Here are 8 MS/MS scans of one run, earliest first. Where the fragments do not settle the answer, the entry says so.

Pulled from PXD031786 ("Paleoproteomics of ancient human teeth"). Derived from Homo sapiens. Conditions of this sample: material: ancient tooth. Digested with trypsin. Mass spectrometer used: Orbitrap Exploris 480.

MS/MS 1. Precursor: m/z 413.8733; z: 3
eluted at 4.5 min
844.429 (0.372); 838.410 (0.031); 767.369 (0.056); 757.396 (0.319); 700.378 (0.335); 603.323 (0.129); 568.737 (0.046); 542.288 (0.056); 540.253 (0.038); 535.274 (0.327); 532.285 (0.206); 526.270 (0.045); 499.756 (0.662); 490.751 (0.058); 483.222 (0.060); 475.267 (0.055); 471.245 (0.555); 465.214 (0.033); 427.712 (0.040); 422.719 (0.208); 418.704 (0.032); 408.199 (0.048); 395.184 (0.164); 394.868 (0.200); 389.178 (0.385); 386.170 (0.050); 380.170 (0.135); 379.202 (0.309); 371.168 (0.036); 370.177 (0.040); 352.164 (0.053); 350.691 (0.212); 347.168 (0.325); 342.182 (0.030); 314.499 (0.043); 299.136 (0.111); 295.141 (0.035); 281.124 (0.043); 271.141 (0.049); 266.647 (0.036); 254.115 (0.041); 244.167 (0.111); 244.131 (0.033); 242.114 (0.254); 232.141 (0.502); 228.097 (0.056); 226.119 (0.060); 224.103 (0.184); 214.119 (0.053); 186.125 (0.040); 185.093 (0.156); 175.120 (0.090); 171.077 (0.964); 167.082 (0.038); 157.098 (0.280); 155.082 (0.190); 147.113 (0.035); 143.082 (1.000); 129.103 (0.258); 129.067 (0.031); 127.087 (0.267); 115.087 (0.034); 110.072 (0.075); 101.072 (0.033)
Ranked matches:
* GP(ox)AGPSGPAGKDGR | 0.75
* none of these | 0.25
Peak assignments: 101.072 -> AG-CO internal; 127.087 -> GP-CO internal; 129.067 -> AG internal; 143.082 -> a2; 155.082 -> GP internal; 157.098 -> P(ox)A-CO internal; 171.077 -> b2; 175.120 -> y1; 185.093 -> P(ox)A internal; 186.125 -> GK internal; 214.119 -> a3; 224.103 -> b3-H2O; 226.119 -> AGP internal; 232.141 -> y2; 242.114 -> b3; 244.131 -> KD internal; 266.647 -> y5++; 271.141 -> a4; 281.124 -> b4-H2O; 299.136 -> b4; 342.182 -> y7-NH3++; 347.168 -> y3; 350.691 -> y7++; 379.202 -> y8++; 394.868 -> y13+++; 408.199 -> precursor-NH3+++; 422.719 -> y9++; 465.214 -> b6-H2O; 471.245 -> y10++; 475.267 -> y4; 483.222 -> b6; 490.751 -> y11-H2O++; 499.756 -> y11++; 526.270 -> y12-H2O++; 532.285 -> y5; 535.274 -> y12++; 603.323 -> y6; 700.378 -> y7; 757.396 -> y8; 844.429 -> y9

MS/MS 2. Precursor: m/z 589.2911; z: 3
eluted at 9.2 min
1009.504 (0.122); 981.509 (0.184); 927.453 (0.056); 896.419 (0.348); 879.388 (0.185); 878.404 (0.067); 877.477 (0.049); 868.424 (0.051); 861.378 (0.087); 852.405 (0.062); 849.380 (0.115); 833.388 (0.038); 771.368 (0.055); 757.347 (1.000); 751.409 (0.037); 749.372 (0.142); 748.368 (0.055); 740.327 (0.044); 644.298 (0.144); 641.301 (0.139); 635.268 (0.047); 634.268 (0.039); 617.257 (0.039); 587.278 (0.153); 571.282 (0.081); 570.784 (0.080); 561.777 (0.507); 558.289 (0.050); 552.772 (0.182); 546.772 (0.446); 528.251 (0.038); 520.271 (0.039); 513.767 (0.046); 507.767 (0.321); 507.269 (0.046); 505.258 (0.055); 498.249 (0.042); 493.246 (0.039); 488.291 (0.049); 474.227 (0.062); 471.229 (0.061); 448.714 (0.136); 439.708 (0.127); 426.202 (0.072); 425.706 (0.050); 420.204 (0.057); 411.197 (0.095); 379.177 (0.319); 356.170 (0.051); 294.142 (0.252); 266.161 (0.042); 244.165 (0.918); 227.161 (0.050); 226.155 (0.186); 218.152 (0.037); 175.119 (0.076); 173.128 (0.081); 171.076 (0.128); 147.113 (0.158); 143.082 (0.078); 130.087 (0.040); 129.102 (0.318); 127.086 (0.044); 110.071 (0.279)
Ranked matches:
* GARGEP(ox)GPTGLP(ox)GP(ox)P(ox)GER | 0.40
* none of these | 0.60
Peak assignments: 143.082 -> P(ox)G-CO internal; 171.076 -> P(ox)G internal; 175.119 -> y1; 294.142 -> y5++; 379.177 -> y7++; 411.197 -> b9-H2O++; 420.204 -> b9++; 439.708 -> b10-H2O++; 448.714 -> b10++; 471.229 -> b5; 474.227 -> y4; 505.258 -> b11++; 552.772 -> b12-H2O++; 561.777 -> b12++; 587.278 -> y5; 641.301 -> b7; 644.298 -> y6; 740.327 -> y7-NH3; 757.347 -> y7; 868.424 -> a10; 878.404 -> b10-H2O; 879.388 -> b10-NH3; 896.419 -> b10; 927.453 -> y9; 981.509 -> a11; 1009.504 -> b11

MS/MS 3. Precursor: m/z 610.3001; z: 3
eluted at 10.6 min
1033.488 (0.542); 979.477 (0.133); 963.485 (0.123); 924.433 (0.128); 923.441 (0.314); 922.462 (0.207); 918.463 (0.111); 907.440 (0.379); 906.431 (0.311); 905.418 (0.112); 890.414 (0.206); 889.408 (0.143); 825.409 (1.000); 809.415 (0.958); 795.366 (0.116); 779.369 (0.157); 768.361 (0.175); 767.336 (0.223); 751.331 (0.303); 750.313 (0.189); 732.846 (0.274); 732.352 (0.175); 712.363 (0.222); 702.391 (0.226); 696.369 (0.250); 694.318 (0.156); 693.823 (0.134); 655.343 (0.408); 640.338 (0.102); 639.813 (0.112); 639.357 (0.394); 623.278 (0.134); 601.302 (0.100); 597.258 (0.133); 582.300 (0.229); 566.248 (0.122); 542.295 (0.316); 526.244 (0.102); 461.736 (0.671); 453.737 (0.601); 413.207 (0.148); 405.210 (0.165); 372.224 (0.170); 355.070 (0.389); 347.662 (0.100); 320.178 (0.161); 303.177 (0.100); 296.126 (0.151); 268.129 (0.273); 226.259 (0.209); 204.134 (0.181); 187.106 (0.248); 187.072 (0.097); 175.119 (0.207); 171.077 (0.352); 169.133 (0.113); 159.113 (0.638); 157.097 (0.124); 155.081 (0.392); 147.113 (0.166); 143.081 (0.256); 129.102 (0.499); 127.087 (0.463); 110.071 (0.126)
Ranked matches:
* VGPP(ox)GPSGNAGP(ox)P(ox)GPP(ox)GPAGK | 0.35
* VGPP(ox)GPSGNAGPP(ox)GP(ox)P(ox)GPAGK | 0.20
* none of these | 0.45
These differ only in where the modification sits.
Peak assignments for the first candidate: 129.102 -> a2; 147.113 -> y1; 157.097 -> b2; 187.106 -> y2-NH3; 204.134 -> y2; 268.129 -> GPP(ox) internal; 320.178 -> y7++; 372.224 -> y4; 405.210 -> y9++; 461.736 -> y10++; 542.295 -> y6; 696.369 -> y8; 779.369 -> b9; 809.415 -> y9; 889.408 -> b11-H2O; 922.462 -> y10; 979.477 -> y11; 1033.488 -> y12-NH3

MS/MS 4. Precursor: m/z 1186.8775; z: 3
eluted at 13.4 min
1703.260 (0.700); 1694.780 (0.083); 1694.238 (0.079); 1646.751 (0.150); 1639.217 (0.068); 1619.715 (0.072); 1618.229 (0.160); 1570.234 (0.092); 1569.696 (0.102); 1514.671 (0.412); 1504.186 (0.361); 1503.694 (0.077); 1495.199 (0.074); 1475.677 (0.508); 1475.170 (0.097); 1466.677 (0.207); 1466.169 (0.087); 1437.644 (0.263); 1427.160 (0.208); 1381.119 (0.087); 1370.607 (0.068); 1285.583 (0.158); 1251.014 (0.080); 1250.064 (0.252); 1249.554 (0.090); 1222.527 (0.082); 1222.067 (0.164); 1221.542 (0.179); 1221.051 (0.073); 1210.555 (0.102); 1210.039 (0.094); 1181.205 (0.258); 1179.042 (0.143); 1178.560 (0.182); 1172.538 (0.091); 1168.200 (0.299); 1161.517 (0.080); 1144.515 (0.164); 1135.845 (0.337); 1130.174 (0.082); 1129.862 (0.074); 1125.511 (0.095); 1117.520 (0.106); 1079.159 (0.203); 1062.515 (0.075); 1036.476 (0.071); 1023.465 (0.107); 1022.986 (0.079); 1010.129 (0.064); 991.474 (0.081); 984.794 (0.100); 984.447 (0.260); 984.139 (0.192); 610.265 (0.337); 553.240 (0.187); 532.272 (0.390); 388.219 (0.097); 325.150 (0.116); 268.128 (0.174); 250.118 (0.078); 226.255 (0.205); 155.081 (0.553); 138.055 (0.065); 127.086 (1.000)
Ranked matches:
* GPP(ox)GPMGPP(ox)GLAGPP(ox)GESGREGAP(ox)GAEGSP(ox)GRDGSP(ox)GAK | 0.35
* none of these | 0.65
Peak assignments: 127.086 -> a2; 155.081 -> b2; 250.118 -> b3-H2O; 268.128 -> b3; 325.150 -> b4; 388.219 -> y4; 532.272 -> y6; 553.240 -> b6; 610.265 -> b7; 1036.476 -> b23++; 1117.520 -> y12; 1172.538 -> y25++; 1181.205 -> precursor-NH3+++; 1221.051 -> y26++; 1221.542 -> b27++; 1249.554 -> y27++; 1250.064 -> b28++; 1466.169 -> y32-H2O++; 1466.677 -> y32-NH3++; 1475.170 -> y32++; 1495.199 -> y33-NH3++; 1503.694 -> y33++; 1514.671 -> b17; 1694.238 -> y37-NH3++

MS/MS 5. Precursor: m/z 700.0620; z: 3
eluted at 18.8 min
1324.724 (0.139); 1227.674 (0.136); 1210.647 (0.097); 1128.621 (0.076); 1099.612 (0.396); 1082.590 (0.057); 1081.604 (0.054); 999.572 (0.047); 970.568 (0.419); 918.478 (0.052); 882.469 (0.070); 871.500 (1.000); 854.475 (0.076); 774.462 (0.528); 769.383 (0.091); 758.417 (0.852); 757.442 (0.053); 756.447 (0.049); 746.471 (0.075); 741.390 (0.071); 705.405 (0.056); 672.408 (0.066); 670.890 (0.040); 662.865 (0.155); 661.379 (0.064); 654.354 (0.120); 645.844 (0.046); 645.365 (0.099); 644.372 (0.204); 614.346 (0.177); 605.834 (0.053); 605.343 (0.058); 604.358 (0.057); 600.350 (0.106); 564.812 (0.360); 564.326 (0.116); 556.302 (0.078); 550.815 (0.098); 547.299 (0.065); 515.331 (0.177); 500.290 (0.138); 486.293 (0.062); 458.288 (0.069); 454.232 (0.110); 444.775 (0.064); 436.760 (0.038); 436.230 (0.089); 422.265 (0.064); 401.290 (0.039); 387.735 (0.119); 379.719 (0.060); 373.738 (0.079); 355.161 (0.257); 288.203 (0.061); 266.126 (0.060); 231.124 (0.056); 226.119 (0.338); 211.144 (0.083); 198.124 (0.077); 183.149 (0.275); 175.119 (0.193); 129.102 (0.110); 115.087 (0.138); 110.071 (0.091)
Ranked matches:
* PIKHQGLPQEVLNENLLR | 0.99
Peak assignments: 110.071 -> imm. H; 175.119 -> y1; 183.149 -> a2; 198.124 -> PQ-CO internal; 211.144 -> b2; 226.119 -> PQ internal; 266.126 -> HQ internal; 288.203 -> y2; 355.161 -> PQE internal; 387.735 -> b7++; 401.290 -> y3; 436.230 -> HQGL internal; 454.232 -> PQEV internal; 458.288 -> b4-H2O; 500.290 -> b9++; 515.331 -> y4; 556.302 -> b10-NH3++; 564.812 -> b10++; 604.358 -> b5; 605.343 -> b11-H2O++; 605.834 -> b11-NH3++; 614.346 -> b11++; 644.372 -> y5; 654.354 -> y11-NH3++; 661.379 -> b6; 662.865 -> y11++; 670.890 -> b12++; 741.390 -> y6-NH3; 746.471 -> a7; 756.447 -> b7-H2O; 757.442 -> b7-NH3; 758.417 -> y6; 774.462 -> b7; 970.568 -> y8; 999.572 -> b9; 1081.604 -> y9-H2O; 1082.590 -> y9-NH3; 1099.612 -> y9; 1128.621 -> b10; 1227.674 -> b11; 1324.724 -> y11

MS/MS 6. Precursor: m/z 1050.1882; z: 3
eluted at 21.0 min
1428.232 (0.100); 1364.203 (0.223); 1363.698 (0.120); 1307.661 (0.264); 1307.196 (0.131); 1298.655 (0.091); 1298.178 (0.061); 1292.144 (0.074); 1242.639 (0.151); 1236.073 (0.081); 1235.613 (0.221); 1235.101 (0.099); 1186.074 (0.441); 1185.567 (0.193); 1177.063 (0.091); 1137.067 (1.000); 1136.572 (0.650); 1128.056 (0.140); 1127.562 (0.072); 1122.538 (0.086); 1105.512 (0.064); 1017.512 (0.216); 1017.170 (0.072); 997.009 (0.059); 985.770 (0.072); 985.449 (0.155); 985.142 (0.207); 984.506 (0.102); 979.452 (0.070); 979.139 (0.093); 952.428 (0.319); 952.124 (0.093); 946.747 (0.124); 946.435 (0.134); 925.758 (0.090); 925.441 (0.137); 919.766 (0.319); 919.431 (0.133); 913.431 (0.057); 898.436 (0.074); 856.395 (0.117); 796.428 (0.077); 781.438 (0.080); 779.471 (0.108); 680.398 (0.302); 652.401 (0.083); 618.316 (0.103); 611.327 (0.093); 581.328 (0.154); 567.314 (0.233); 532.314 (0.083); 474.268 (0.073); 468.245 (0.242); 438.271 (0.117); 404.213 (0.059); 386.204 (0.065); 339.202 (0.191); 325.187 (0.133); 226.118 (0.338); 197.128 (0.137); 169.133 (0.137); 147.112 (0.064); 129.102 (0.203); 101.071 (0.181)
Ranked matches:
* VPQLEIVPNSAEERLHS(ph)MKEGIHAQQK | 0.60
* VPQLEIVPNS(ph)AEERLHSMKEGIHAQQK | 0.20
* none of these | 0.20
These differ only in where the modification sits.
Peak assignments for the first candidate: 101.071 -> imm. Q; 129.102 -> y1-H2O; 147.112 -> y1; 169.133 -> a2; 197.128 -> b2; 325.187 -> b3; 339.202 -> PQL internal; 386.204 -> y3-NH3; 438.271 -> b4; 468.245 -> PQLE internal; 474.268 -> y4; 567.314 -> b5; 581.328 -> PQLEI internal; 611.327 -> y5; 652.401 -> a6; 680.398 -> b6; 779.471 -> b7; 781.438 -> y7; 1017.170 -> y26+++; 1017.512 -> y26+++ M+1; 1136.572 -> y20-H3PO4++; 1137.067 -> y20-H3PO4++ M+1; 1177.063 -> y20-NH3++; 1185.567 -> y20++; 1186.074 -> y20++ M+1; 1235.101 -> y21++; 1242.639 -> y22-H3PO4++; 1363.698 -> y24-H3PO4++; 1364.203 -> y24-H3PO4++ M+1

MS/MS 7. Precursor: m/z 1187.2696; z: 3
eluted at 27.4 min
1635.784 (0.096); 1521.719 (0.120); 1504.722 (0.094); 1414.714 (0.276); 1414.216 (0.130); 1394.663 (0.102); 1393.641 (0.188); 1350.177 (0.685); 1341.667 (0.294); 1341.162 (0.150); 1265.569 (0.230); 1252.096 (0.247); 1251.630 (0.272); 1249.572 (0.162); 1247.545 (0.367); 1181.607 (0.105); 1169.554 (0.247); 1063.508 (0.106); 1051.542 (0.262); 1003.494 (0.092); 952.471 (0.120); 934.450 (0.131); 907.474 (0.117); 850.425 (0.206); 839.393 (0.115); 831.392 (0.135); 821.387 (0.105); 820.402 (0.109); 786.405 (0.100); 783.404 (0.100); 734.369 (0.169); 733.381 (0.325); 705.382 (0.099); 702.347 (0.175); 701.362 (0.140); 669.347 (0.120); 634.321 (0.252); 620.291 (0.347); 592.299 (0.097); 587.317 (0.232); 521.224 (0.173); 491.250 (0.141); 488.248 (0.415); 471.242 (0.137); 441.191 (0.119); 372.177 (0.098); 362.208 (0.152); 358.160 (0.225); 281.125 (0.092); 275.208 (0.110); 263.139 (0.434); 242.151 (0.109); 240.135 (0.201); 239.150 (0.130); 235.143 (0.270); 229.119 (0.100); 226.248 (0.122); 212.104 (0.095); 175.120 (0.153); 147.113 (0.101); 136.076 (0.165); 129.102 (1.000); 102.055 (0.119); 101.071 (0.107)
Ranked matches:
* VYVEELKPTPEGDLEILLQKW(ox)ENGEC(cam)AQKK | 0.40
* none of these | 0.60
Peak assignments: 101.071 -> imm. Q; 102.055 -> imm. E; 129.102 -> y1-H2O; 136.076 -> imm. Y; 147.113 -> y1; 229.119 -> VE internal; 235.143 -> a2; 242.151 -> LQ internal; 263.139 -> b2; 275.208 -> y2; 358.160 -> VEE internal; 362.208 -> b3; 372.177 -> EEL internal; 491.250 -> b4; 521.224 -> YVEE internal; 592.299 -> a5; 620.291 -> b5; 705.382 -> a6; 733.381 -> b6; 820.402 -> y7; 850.425 -> b15++; 934.450 -> y8; 1181.607 -> precursor-NH3+++; 1247.545 -> y10-H2O; 1265.569 -> y10; 1341.162 -> y23-H2O++; 1341.667 -> y23-NH3++; 1350.177 -> y23++; 1393.641 -> y11; 1414.216 -> y24++; 1414.714 -> y24++ M+1; 1521.719 -> y12

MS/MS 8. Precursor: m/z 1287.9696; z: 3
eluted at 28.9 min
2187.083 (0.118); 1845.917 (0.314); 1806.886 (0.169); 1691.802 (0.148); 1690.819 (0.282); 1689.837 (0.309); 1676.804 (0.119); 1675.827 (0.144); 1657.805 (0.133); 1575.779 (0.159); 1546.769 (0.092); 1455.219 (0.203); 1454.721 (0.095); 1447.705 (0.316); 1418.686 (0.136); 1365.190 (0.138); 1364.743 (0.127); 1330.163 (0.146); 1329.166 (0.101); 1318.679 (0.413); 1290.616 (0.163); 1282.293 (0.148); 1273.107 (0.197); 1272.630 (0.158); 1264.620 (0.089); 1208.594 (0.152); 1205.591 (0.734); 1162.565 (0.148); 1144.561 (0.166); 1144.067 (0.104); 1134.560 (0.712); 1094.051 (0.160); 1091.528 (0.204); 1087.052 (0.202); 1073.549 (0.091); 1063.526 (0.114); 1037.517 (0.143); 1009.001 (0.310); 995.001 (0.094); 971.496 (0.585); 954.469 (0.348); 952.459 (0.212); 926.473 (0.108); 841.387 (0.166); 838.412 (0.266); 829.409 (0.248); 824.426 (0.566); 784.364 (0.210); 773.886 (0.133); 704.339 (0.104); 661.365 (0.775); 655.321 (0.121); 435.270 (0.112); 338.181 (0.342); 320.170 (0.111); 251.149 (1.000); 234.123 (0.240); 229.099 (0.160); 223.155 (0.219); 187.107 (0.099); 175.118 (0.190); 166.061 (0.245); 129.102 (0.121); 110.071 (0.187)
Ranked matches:
* LHSMK(cm)EGIHAQQKEPMIGVNQELAYFYPELFR | 0.75
* none of these | 0.25
Peak assignments: 110.071 -> imm. H; 175.118 -> y1; 223.155 -> a2; 229.099 -> PM internal; 251.149 -> b2; 320.170 -> b3-H2O; 338.181 -> b3; 435.270 -> y3; 655.321 -> b5; 661.365 -> y5; 773.886 -> b13++; 784.364 -> b6; 824.426 -> y6; 829.409 -> b14-H2O++; 838.412 -> b14++; 841.387 -> b7; 926.473 -> a8; 952.459 -> b16++; 954.469 -> b8; 971.496 -> y7; 1009.001 -> b17++; 1037.517 -> b18++; 1063.526 -> a9; 1087.052 -> b19++; 1091.528 -> b9; 1094.051 -> y18++; 1134.560 -> y8; 1144.067 -> b20++; 1144.561 -> b10-H2O; 1162.565 -> b10; 1205.591 -> y9; 1282.293 -> precursor-NH3+++; 1290.616 -> b11; 1318.679 -> y10; 1329.166 -> b23++; 1418.686 -> b12; 1454.721 -> y24++; 1455.219 -> y24++ M+1; 1546.769 -> b13; 1575.779 -> y12; 1657.805 -> b14-H2O; 1675.827 -> b14; 1689.837 -> y13; 1845.917 -> y15; 2187.083 -> y18